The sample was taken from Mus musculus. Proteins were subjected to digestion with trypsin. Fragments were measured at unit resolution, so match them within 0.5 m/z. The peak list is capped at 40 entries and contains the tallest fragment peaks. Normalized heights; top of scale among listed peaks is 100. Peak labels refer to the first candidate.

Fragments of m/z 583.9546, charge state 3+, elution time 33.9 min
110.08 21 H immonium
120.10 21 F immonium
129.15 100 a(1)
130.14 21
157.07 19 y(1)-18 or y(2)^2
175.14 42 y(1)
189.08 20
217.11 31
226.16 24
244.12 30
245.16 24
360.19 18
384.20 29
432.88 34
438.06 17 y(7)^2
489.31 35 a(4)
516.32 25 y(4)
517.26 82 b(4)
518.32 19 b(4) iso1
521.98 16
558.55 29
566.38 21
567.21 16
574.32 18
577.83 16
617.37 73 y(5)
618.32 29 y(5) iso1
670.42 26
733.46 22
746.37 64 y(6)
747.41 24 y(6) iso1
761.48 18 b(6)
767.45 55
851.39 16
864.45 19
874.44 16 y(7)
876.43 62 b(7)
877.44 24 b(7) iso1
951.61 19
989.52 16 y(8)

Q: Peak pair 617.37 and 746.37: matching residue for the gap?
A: Delta = 129.00; match: glutamate (E) (residue mass 129.04).

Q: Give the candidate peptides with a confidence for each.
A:
* RC(+57.02)TVPFDKETGFHR, probability 0.99

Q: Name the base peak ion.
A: The signal at m/z 129.15 corresponds to a(1), namely the first residue (R), charge 1+, minus CO.

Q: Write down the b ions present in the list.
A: b4, b6 and b7.